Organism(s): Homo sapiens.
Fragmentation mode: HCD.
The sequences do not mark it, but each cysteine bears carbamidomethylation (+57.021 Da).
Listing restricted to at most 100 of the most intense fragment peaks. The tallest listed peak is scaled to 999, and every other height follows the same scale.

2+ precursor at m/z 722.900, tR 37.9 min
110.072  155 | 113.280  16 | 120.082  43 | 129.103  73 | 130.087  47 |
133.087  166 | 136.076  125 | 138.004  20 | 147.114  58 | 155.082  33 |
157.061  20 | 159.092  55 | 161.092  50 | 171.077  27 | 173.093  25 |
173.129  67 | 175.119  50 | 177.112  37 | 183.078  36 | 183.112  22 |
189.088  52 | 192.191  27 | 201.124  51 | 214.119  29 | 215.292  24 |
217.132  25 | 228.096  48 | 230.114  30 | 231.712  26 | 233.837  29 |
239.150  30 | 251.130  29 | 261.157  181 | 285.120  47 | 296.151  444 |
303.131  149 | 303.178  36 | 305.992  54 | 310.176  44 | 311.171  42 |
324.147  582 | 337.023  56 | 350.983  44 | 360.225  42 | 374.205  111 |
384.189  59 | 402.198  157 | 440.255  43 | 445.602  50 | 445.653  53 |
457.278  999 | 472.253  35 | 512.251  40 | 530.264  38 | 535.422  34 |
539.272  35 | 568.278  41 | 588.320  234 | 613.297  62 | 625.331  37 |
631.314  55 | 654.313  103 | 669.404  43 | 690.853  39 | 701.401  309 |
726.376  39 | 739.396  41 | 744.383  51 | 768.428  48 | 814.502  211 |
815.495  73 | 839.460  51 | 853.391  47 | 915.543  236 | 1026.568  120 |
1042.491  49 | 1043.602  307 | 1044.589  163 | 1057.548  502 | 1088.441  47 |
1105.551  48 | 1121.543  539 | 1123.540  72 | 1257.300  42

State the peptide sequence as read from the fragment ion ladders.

The precursor, m/z 722.900 with charge state 2+, has neutral mass 1443.785 Da.

Starting from water plus a proton (19.018), the y series reads from the C-terminus:
y1 147.114: +128.096 = K
y2 261.157: +114.043 = N
y3 360.225: +99.068 = V
y4 457.278: +97.053 = P
y5 588.320: +131.042 = M
y6 701.401: +113.081 = L/I
y8 915.543: +214.142 = a gap, perhaps L/I + T
y9 1043.602: +128.059 = Q
Remaining mass between the last y ion and MH+: 401.19 = a gap (residues unknown)

b fragments, read from the N-terminus, starting with one proton (1.007):
b2 189.088: +188.081 = a gap, perhaps G + M, or S + T
b ion 303.131: +114.043 = maybe N, or G + G
b ion 402.198: +99.067 = V
b ion 530.264: +128.066 = Q
b ion 631.314: +101.050 = T
b ion 744.383: +113.069 = L/I

Sequence with mass gaps: [188.081][114.043]VQTLLMPVNK. Leu and Ile weigh the same, so both are written L.

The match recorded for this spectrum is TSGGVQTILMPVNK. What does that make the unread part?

TS weighs 188.080, for the gap of 188.081.
GG weighs 114.043, for the gap of 114.043.
The whole peptide comes to 1443.776 Da, against 1443.785 measured.

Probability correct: 0.99
Explained peaks: 457.278 [y4], 701.401 [y6], 1043.602 [y9], 915.543 [y8], 588.320 [y5], 261.157 [y2], 402.198 [b5], 303.131 [b4], 1026.568 [y9-NH3], 374.205 [a5], 129.103 [y1-H2O], 613.297 [b7-H2O], 384.189 [b5-H2O], 147.114 [y1], 631.314 [b7], 189.088 [b2], 744.383 [b8], 839.460 [b9-H2O], 161.092 [a2], 228.096 [b3-H2O], 285.120 [b4-H2O], 130.087 [y1-NH3], 440.255 [y4-NH3], 311.171 [int. PVN], 360.225 [y3], 512.251 [b6-H2O], 726.376 [b8-H2O], 530.264 [b6], 230.114 [int. QT], 214.119 [int. VN], 171.077 [b2-H2O]